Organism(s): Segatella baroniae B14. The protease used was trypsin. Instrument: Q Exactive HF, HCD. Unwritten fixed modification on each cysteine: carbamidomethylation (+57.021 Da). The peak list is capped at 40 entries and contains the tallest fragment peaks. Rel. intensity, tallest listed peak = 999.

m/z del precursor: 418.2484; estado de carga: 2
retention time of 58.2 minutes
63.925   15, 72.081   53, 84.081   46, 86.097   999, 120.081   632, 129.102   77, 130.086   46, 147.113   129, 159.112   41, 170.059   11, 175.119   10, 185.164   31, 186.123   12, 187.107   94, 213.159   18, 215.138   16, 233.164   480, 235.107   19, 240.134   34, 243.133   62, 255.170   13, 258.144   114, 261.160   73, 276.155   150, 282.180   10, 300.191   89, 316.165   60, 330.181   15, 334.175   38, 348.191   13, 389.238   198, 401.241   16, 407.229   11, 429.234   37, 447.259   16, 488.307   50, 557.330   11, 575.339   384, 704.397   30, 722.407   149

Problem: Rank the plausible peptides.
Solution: LFSVLEK [very high]

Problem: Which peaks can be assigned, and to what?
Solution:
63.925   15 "unknown", 72.081   53 "immonium V", 84.081   46 "immonium K-NH3", 86.097   999 "immonium L/I", 120.081   632 "immonium F", 129.102   77 "y(1)-H2O+", 130.086   46 "y(1)-NH3+", 147.113   129 "y(1)+", 159.112   41 "int SV-CO", 170.059   11 "unknown", 175.119   10 "unknown", 185.164   31 "int VL-CO", 186.123   12 "unknown", 187.107   94 "int SV", 213.159   18 "int VL", 215.138   16 "int LE-CO", 233.164   480 "a(2)+", 235.107   19 "int FS", 240.134   34 "unknown", 243.133   62 "int LE", 255.170   13 "unknown", 258.144   114 "y(2)-H2O+", 261.160   73 "b(2)+", 276.155   150 "y(2)+", 282.180   10 "int SVL-H2O", 300.191   89 "int SVL", 316.165   60 "int FSV-H2O", 330.181   15 "b(3)-H2O+", 334.175   38 "int FSV", 348.191   13 "b(3)+", 389.238   198 "y(3)+", 401.241   16 "unknown", 407.229   11 "unknown", 429.234   37 "int SVLE", 447.259   16 "b(4)+", 488.307   50 "y(4)+", 557.330   11 "y(5)-H2O+", 575.339   384 "y(5)+", 704.397   30 "y(6)-H2O+", 722.407   149 "y(6)+"

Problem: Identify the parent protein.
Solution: Putative tetratricopeptide repeat domain protein (PBR_1997, D8DWG4), residues 101 to 107.